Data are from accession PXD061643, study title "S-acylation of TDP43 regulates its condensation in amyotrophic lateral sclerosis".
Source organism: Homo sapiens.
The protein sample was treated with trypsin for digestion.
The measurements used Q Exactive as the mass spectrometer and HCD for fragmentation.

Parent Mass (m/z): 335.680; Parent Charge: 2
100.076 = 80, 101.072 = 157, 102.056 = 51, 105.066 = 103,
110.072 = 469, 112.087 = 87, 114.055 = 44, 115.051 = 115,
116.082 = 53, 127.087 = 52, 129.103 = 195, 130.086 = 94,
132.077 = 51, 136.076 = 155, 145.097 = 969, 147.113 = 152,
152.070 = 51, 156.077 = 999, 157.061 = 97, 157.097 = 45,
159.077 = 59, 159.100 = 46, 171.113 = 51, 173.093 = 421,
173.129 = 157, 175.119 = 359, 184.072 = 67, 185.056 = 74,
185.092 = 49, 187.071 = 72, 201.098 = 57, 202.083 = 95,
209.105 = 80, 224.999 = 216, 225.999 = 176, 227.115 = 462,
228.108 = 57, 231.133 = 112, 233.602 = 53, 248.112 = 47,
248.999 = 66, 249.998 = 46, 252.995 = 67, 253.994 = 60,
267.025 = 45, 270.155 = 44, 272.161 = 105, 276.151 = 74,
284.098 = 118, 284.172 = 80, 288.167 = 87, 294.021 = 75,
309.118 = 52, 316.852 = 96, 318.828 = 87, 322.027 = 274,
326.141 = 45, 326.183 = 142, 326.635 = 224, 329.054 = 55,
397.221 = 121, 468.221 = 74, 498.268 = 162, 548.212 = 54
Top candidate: TATAVAH
Confidence in the match: secure, 98%
Next best: none close
PTMs: none
Chemical formula: C28H47N9O10
Intensity explained: 45%
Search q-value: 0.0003
Protein's organism: Homo sapiens
Peak labels:
100.076 = 80 ?, 101.072 = 157 ?, 102.056 = 51 ?, 105.066 = 103 ?,
110.072 = 469 imm H, 112.087 = 87 ?, 114.055 = 44 ?, 115.051 = 115 ?,
116.082 = 53 ?, 127.087 = 52 ?, 129.103 = 195 ?, 130.086 = 94 ?,
132.077 = 51 ?, 136.076 = 155 ?, 145.097 = 969 a2, 147.113 = 152 ?,
152.070 = 51 ?, 156.077 = 999 y1, 157.061 = 97 ?, 157.097 = 45 ?,
159.077 = 59 ?, 159.100 = 46 ?, 171.113 = 51 AV internal, 173.093 = 421 b2,
173.129 = 157 ?, 175.119 = 359 ?, 184.072 = 67 ?, 185.056 = 74 ?,
185.092 = 49 ?, 187.071 = 72 ?, 201.098 = 57 ?, 202.083 = 95 ?,
209.105 = 80 y2-H2O, 224.999 = 216 ?, 225.999 = 176 ?, 227.115 = 462 y2,
228.108 = 57 ?, 231.133 = 112 ?, 233.602 = 53 ?, 248.112 = 47 ?,
248.999 = 66 ?, 249.998 = 46 ?, 252.995 = 67 ?, 253.994 = 60 ?,
267.025 = 45 ?, 270.155 = 44 ?, 272.161 = 105 TAV internal, 276.151 = 74 y6-H2O^2,
284.098 = 118 ?, 284.172 = 80 ?, 288.167 = 87 ?, 294.021 = 75 ?,
309.118 = 52 ?, 316.852 = 96 ?, 318.828 = 87 ?, 322.027 = 274 ?,
326.141 = 45 ?, 326.183 = 142 y3, 326.635 = 224 ?, 329.054 = 55 ?,
397.221 = 121 y4, 468.221 = 74 ?, 498.268 = 162 y5, 548.212 = 54 ?